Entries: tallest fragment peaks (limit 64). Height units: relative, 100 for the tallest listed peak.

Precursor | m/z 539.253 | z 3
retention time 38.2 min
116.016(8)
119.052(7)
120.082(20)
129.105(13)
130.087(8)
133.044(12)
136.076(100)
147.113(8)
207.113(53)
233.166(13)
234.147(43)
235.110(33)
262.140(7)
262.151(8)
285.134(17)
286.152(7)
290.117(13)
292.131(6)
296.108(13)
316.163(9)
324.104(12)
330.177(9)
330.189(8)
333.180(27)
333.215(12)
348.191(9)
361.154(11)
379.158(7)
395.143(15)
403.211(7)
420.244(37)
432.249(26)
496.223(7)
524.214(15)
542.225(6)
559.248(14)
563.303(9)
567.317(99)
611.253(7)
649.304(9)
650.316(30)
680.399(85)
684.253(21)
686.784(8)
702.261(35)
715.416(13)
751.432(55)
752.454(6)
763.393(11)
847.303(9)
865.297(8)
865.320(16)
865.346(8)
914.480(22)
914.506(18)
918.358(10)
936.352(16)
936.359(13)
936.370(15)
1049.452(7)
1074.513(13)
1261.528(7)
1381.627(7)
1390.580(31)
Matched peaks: {"147.113": "y(1)", "234.147": "y(2)", "333.215": "y(3)", "420.244": "y(4)", "567.317": "y(5)", "680.399": "y(6)", "751.432": "y(7)", "914.506": "y(8)", "1074.513": "y(9)", "1381.627": "y(12)", "235.110": "b(2)", "292.131": "b(3)", "379.158": "b(4)", "542.225": "b(5)", "702.261": "b(6)", "865.320": "b(7)", "936.359": "b(8)", "1049.452": "b(9)", "130.087": "y(1)-NH3", "403.211": "y(4)-NH3", "361.154": "b(4)-H2O", "524.214": "b(5)-H2O", "684.253": "b(6)-H2O", "847.303": "b(7)-H2O", "918.358": "b(8)-H2O", "207.113": "a(2)", "296.108": "int YC(cam)-CO", "324.104": "int YC(cam)", "348.191": "int YAL", "120.082": "imm. F", "133.044": "imm. C(cam)", "136.076": "imm. Y"}
Possible sequences: {"AYGSYC(cam)YALFSVSK": "99%"}
Modifications: carbamidomethylation on C6; Molecular formula: C75H106N16O22S; Backbone bonds with an ion: 12 of 13; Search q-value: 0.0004; Species: Mus musculus

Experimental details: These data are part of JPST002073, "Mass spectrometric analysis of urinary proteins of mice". The material is from Mus musculus. The sample: material: urine. Proteins were digested with trypsin. The mass spectrometer used for acquisition was TripleTOF 5600.